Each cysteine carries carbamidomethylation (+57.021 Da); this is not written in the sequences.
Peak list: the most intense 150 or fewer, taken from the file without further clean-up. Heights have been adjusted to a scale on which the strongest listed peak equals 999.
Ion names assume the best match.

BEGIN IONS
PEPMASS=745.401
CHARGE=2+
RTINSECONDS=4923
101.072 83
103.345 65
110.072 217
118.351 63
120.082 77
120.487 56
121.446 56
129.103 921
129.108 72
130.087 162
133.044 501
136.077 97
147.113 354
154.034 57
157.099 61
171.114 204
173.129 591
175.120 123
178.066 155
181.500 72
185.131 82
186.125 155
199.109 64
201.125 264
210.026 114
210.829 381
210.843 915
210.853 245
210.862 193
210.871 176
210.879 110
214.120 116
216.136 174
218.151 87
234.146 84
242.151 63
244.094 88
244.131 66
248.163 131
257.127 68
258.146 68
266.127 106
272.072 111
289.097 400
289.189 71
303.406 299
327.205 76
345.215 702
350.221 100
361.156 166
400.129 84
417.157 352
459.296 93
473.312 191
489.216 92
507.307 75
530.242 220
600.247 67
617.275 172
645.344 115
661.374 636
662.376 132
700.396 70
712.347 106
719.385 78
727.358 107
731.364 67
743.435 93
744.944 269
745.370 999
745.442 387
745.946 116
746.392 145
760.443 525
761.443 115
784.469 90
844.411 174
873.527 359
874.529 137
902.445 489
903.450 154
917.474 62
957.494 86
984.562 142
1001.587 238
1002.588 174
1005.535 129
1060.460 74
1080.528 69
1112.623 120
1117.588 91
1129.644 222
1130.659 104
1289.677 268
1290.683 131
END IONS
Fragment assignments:
Imm-Q	101.072
y1-H2O	129.103
y1-NH3	130.087
Imm-C(cam)	133.044
y1	147.113
a2	173.129
b2	201.125
y2	248.163
y3-H2O	327.205
y3	345.215
b3	361.156
int CQQ	417.157
y4	473.312
b4	489.216
int ICQQ	530.242
b5-NH3	600.247
b5	617.275
y11++	645.344
y6	661.374
y6 M+1	662.376
b6-H2O	712.347
y7	760.443
y7 M+1	761.443
y8	873.527
y8 M+1	874.529
y9-NH3	984.562
y9	1001.587
y9 M+1	1002.588
y10-NH3	1112.623
y10	1129.644
y11	1289.677
y11 M+1	1290.683
Rank 1: SICQQIVGMKPTK
Match confidence: very high, 99%
Not ruled out: none in contention
PTMs: only the fixed ones | Formula: C63H112N18O19S2 | Bond coverage: 10 of 12 | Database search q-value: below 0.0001 | Source protein: Elongation factor Ts, mitochondrial (mEFTs, Q9VJC7) | Species: Drosophila melanogaster

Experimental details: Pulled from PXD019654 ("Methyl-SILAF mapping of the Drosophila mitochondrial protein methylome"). The biological material was derived from Drosophila melanogaster. Digest: trypsin. Fragmented by HCD.